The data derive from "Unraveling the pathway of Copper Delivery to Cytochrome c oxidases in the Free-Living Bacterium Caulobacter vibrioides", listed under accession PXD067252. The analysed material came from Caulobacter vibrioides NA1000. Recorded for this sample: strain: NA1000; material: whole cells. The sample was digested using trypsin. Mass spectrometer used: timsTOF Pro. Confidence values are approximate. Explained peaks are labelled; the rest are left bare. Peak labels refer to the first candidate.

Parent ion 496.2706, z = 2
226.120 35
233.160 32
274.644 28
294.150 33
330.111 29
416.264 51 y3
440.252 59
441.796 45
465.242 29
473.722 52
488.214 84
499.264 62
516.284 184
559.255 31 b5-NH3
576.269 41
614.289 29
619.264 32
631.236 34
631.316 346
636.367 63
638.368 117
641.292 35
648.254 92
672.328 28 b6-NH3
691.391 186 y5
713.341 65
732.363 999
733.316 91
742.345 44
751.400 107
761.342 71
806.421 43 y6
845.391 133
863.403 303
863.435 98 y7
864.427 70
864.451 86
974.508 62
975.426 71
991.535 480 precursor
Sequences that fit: {"KGDFQLQR": "90%"}
Chemical formula: C43H70N14O13
Theoretical neutral mass: 990.5247 Da
Matched intensity: 20%
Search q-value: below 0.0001
Residues the ladder does not order: F4-Q5, L6-R8